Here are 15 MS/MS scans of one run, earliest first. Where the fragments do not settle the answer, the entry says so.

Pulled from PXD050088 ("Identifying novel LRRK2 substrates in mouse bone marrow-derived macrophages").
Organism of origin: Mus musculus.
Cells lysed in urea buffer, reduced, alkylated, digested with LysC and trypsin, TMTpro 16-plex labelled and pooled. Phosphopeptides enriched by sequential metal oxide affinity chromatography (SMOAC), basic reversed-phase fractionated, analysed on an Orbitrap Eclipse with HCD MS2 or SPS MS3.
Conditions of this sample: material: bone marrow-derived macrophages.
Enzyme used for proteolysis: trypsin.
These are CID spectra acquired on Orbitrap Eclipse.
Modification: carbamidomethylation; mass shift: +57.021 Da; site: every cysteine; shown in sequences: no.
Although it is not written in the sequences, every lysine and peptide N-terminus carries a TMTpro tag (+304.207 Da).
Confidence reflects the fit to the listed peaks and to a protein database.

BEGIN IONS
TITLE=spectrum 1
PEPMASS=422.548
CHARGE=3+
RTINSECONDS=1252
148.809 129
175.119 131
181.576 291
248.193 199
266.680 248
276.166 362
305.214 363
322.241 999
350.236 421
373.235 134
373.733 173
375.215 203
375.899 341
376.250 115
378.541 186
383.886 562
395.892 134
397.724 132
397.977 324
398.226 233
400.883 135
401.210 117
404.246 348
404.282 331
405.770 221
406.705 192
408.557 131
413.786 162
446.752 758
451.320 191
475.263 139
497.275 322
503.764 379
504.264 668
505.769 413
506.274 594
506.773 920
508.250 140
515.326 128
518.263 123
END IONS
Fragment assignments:
y1+: 175.119
y2+: 276.166
b1+: 376.250
b2++: 266.680
y4-H3PO4+: 508.250
b2-NH3+: 515.326
b5-H3PO4++: 446.752
b6-H3PO4++: 497.275
whole tag: 305.214
Hits:
- ARQYS[Phospho]TR (prob. 99%)

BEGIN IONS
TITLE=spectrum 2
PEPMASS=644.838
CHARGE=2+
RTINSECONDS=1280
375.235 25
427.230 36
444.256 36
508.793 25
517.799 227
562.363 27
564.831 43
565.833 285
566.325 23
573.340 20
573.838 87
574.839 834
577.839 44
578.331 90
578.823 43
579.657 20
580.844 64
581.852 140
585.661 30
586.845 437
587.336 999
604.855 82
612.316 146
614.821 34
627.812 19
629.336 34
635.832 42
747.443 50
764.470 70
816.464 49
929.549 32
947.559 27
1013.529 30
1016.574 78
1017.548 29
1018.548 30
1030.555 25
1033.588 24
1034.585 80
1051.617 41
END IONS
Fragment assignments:
y3+: 375.235
b2+: 562.363
b4+: 747.443
y4-H3PO4+: 444.256
y6-H3PO4+: 629.336
b5-H3PO4+: 816.464
b6-H3PO4+: 929.549
b7-H3PO4+: 1016.574
b7-H3PO4++: 508.793
precursor-H2O++: 635.832
Hits:
- TRANS[Phospho]ISR (prob. 55%)
- TRANSIS[Phospho]R (prob. 35%)

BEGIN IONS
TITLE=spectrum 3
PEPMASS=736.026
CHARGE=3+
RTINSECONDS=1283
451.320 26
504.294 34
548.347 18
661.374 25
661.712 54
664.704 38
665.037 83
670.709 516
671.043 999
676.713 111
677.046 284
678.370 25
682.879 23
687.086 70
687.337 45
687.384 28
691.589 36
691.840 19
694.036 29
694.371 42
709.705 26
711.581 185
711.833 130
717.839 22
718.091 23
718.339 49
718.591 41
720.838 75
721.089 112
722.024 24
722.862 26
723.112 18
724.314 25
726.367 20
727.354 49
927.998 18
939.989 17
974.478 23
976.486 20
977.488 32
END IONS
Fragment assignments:
y1+: 451.320
b2+: 548.347
b6-H3PO4++: 504.294
Hits:
- SRPHRS[Phospho]PS[Phospho]EEQK (prob. 85%)
- anything else (prob. 15%)

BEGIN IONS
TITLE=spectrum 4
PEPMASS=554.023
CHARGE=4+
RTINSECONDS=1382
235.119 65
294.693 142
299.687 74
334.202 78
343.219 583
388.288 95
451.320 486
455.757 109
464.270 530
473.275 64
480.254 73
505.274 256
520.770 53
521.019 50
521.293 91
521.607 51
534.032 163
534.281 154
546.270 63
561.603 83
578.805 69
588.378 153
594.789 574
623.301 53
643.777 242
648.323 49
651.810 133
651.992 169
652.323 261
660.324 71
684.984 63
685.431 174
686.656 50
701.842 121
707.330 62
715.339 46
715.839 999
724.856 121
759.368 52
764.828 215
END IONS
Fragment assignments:
y1+: 451.320
y2+: 588.378
y2++: 294.693
y3+: 685.431
y3++: 343.219
y6++: 464.270
y8++: 578.805
y10++: 724.856
b7++: 643.777
b10++: 764.828
y6-NH3++: 455.757
y11-H3PO4++: 759.368
b3-H3PO4++: 334.202
b5-H3PO4++: 480.254
b7-H3PO4++: 594.789
b8-H3PO4++: 623.301
b9-H3PO4++: 651.810
b10-H3PO4++: 715.839
int. PH: 235.119
Hits:
- RHS[Phospho]YENDGGQPHK (prob. 99%)

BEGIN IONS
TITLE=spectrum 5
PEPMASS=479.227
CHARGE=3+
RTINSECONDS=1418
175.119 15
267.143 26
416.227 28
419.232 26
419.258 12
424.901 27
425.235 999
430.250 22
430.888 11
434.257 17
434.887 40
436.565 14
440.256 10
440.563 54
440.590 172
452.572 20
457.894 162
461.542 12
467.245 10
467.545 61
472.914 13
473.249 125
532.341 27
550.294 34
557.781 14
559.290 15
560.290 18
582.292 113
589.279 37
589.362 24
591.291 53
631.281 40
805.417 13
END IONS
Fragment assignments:
y1+: 175.119
y4++: 267.143
b2+: 419.258
b3+: 532.341
b4+: 589.362
b9++: 631.281
b6-H3PO4+: 805.417
b9-H3PO4++: 582.292
precursor-CH4SO+++: 457.894
Hits:
- GGLGM[Oxidation]S[Phospho]SRDR (prob. 75%)
- GGLGM[Oxidation]SS[Phospho]RDR (prob. 15%)

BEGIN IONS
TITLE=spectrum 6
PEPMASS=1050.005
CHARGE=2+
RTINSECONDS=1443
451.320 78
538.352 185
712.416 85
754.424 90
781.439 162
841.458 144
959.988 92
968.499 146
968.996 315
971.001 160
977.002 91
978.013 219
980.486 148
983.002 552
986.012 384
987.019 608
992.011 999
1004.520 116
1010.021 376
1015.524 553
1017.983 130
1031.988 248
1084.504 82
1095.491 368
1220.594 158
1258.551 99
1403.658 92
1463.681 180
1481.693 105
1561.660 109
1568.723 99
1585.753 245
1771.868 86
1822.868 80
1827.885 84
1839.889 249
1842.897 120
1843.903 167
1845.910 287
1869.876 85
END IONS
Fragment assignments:
y1+: 451.320
y2+: 538.352
y4+: 754.424
y5+: 841.458
y6+: 1004.520
y8+: 1220.594
b3+: 712.416
b6+: 1095.491
b7+: 1258.551
b10+: 1561.660
y10-H3PO4+: 1403.658
b4-H3PO4+: 781.439
b10-H3PO4+: 1463.681
Hits:
- HRNS[Phospho]TDYSSESK (prob. 98%)

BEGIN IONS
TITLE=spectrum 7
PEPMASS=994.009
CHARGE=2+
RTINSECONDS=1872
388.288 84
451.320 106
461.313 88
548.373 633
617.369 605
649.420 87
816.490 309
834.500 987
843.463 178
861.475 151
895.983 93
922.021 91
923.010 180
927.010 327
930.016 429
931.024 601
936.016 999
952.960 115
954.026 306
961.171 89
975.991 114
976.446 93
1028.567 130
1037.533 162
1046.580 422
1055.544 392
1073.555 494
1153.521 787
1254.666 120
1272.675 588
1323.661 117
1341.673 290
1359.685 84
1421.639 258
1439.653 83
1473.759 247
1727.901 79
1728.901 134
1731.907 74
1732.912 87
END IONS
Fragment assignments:
y1+: 451.320
y2+: 548.373
y3+: 649.420
y6+: 834.500
y8+: 1046.580
y10+: 1272.675
b1+: 461.313
b7+: 1153.521
b11+: 1439.653
y6-H2O+: 816.490
y8-H2O+: 1028.567
y10-H2O+: 1254.666
b3-H3PO4+: 617.369
b5-H3PO4+: 843.463
b7-H3PO4+: 1055.544
b11-H3PO4+: 1341.673
b11-H2O+: 1421.639
Hits:
- RSS[Phospho]PEPDGGATPK (prob. 65%)
- RS[Phospho]SPEPDGGATPK (prob. 30%)

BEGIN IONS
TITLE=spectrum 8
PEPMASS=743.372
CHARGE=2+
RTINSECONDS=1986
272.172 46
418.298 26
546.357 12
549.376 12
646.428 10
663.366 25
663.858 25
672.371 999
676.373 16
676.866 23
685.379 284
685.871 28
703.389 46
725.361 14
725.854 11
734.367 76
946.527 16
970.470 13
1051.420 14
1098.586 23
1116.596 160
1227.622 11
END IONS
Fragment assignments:
y2+: 272.172
b1+: 418.298
b2+: 546.357
b6+: 946.527
y9-H3PO4+: 970.470
y9-NH3+: 1051.420
b8-H3PO4+: 1116.596
a3+: 646.428
precursor-H2O++: 734.367
Hits:
- IQQTGNTS[Phospho]PR (prob. 85%)
- anything else (prob. 15%)

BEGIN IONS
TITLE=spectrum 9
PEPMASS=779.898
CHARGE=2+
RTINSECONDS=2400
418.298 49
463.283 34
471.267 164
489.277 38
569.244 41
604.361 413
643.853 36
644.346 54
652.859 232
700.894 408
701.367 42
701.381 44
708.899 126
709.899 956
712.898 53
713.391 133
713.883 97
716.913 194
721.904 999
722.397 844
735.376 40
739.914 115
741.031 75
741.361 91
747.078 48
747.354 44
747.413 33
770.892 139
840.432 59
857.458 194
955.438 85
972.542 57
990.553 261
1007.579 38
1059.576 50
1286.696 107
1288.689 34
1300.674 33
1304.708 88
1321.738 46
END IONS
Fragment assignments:
y4+: 569.244
y7+: 955.438
b1+: 418.298
b3+: 604.361
b6+: 990.553
y4-H3PO4+: 471.267
y7-H3PO4+: 857.458
b6-H2O+: 972.542
b7-H3PO4+: 1059.576
b9-H3PO4+: 1286.696
b9-H3PO4++: 643.853
precursor-H2O++: 770.892
Hits:
- LADRTES[Phospho]LNR (prob. 98%)

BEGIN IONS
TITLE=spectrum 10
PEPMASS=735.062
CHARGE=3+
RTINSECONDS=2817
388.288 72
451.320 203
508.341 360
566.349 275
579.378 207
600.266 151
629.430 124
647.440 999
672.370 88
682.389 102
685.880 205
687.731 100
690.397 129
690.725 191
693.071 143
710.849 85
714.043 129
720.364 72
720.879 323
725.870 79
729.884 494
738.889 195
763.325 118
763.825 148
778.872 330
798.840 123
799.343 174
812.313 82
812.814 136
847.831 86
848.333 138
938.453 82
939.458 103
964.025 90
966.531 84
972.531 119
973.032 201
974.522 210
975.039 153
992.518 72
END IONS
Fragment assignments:
y1+: 451.320
y3+: 647.440
y7++: 566.349
b11++: 778.872
y3-H2O+: 629.430
b6-H2O+: 939.458
b7-H3PO4+: 974.522
b10-H3PO4++: 672.370
b11-H3PO4++: 729.884
Hits:
- AAS[Phospho]LTEDRGRDPVK (prob. 75%)
- AASLT[Phospho]EDRGRDPVK (prob. 15%)

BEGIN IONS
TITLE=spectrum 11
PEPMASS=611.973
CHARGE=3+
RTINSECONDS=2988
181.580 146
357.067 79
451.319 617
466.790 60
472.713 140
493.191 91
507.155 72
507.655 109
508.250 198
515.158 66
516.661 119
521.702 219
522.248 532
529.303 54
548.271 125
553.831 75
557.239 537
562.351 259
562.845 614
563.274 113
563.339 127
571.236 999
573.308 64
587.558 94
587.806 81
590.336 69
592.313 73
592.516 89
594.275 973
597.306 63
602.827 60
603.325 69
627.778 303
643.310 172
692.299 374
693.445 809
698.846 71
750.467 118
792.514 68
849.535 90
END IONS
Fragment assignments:
y1+: 451.319
y3+: 693.445
y4+: 792.514
y5+: 849.535
b2+: 529.303
b5++: 493.191
b6++: 521.702
b7++: 571.236
b8++: 627.778
b9++: 692.299
y2-H2O+: 562.351
y2-NH3+: 563.339
b6-H3PO4++: 472.713
b7-H3PO4++: 522.248
b9-H3PO4++: 643.310
Hits:
- SHS[Phospho]ECGVLEK (prob. 95%)

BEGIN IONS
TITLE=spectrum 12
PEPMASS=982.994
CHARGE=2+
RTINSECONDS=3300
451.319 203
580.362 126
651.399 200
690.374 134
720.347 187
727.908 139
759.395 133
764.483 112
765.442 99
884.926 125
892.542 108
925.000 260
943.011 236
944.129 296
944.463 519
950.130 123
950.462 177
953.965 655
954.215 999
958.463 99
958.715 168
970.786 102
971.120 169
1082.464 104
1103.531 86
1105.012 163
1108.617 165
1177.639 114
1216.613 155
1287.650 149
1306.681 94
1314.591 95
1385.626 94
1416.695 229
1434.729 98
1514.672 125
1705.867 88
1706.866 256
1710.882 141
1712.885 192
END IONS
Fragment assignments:
y1+: 451.319
y2+: 580.362
y3+: 651.399
y4+: 764.483
y5+: 892.542
y7+: 1108.617
b3+: 690.374
b8+: 1314.591
b9+: 1385.626
b10+: 1514.672
y8-H3PO4+: 1177.639
y9-H3PO4+: 1306.681
y10-H3PO4+: 1434.729
b4-H3PO4+: 759.395
b7-H3PO4+: 1103.531
b8-H3PO4+: 1216.613
b9-H3PO4+: 1287.650
b10-H3PO4+: 1416.695
Hits:
- QQES[Phospho]SEQLAEK (prob. 95%)

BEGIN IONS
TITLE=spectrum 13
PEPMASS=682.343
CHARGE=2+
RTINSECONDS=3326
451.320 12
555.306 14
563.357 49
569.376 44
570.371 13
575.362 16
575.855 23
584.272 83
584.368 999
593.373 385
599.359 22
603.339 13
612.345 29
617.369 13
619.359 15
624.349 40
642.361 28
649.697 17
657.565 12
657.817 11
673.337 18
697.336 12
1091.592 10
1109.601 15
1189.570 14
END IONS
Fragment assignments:
y5+: 569.376
b7+: 1189.570
b3-H3PO4+: 697.336
b7-H3PO4+: 1091.592
precursor-H2O++: 673.337
Hits:
- S[Phospho]RS[Phospho]PLAIR (prob. 90%)

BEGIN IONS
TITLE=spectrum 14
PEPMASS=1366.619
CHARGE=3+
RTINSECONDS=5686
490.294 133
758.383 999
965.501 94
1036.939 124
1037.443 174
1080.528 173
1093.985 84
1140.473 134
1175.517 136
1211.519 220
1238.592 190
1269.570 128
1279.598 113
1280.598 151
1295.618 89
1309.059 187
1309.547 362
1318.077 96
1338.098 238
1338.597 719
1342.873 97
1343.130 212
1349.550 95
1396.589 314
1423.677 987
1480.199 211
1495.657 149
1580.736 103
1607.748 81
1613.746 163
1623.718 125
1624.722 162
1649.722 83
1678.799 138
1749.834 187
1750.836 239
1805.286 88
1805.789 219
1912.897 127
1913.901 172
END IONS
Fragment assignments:
y6+: 758.383
y9+: 1140.473
y10+: 1211.519
y12+: 1396.589
y13+: 1495.657
y15+: 1623.718
y19++: 1036.939
y25++: 1338.098
b2+: 490.294
b7+: 965.501
b8+: 1080.528
b10+: 1238.592
b11+: 1295.618
b12+: 1423.677
b14+: 1607.748
b15+: 1678.799
b16+: 1749.834
b17+: 1912.897
y19++ isotope: 1037.443
y25++ isotope: 1338.597
y15+ isotope: 1624.722
b16+ isotope: 1750.836
b17+ isotope: 1913.901
Hits:
- GQPGSAYDGTGQPSAAYLSM[Oxidation]SQGAVANANST[Phospho]PPPYER (prob. 35%)
- GQPGSAYDGTGQPSAAYLSM[Oxidation]SQGAVANANSTPPPY[Phospho]ER (prob. 35%)
- GQPGSAYDGTGQPSAAYLSM[Oxidation]SQGAVANANS[Phospho]TPPPYER (prob. 15%)

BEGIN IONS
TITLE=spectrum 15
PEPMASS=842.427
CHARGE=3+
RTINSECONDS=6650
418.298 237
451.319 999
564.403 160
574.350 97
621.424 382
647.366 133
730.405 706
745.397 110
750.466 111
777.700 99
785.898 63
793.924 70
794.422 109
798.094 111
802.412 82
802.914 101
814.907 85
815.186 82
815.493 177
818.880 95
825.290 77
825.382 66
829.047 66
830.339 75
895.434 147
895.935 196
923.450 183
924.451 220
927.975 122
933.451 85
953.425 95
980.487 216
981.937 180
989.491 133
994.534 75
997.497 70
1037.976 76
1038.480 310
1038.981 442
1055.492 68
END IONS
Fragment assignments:
y1+: 451.319
y2+: 564.403
y3+: 621.424
y4+: 750.466
y6+: 994.534
b1+: 418.298
b6+: 923.450
b3-H3PO4+: 574.350
Hits:
- ISS[Phospho]PPGPPGDLEDEEGLK (prob. 80%)
- IS[Phospho]SPPGPPGDLEDEEGLK (prob. 10%)